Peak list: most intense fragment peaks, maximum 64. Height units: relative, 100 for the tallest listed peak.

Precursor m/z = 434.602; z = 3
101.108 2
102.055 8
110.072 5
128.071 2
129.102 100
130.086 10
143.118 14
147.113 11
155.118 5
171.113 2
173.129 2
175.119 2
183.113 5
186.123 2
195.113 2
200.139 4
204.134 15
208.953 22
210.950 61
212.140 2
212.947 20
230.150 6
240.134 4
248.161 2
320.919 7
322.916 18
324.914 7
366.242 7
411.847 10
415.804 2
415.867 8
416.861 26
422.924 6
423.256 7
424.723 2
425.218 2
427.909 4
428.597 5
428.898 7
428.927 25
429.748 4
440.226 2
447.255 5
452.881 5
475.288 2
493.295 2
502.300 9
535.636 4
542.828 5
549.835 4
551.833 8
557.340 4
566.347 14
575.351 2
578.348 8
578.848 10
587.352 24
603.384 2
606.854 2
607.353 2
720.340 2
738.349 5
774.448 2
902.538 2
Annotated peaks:
147.11	y1 +K
204.13	y2 +G
447.26	y4 +KD
575.35	y5 +K
774.45	y7 +AQ
902.54	y8 +K
502.30	y9++ +T
551.83	y10++ +V
587.35	y11++ +A
200.14	b2 +KA
549.84	b10++
578.35	b11++ +G
129.10	y1-H2O
130.09	y1-NH3
186.12	y2-H2O
557.34	y5-H2O
493.30	y9-H2O++
542.83	y10-H2O++
183.11	b2-NH3
101.11	a1
428.60	precursor-H2O+++
428.93	precursor-NH3+++
578.85	b11++ iso1
Ranked matches:
#1 KAVTKAQKKDGK, 99%
Modifications: none | Formula: C56H104N18O17 | Monoisotopic mass: 1300.7827 Da | Share of listed intensity explained: 46% | Bonds covered: 9 of 11 | Neutral mass: 1300.784 Da | Residues whose order the peaks leave open: A6-Q7, K9-D10

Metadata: Organism of origin: Homo sapiens. Recorded for this sample: strain: K562; material: nuclear fraction; extract: total protein; method: nanoLC-MS/MS Q Exactive Plus, data-dependent. Digested with trypsin. The method of fragmentation was HCD.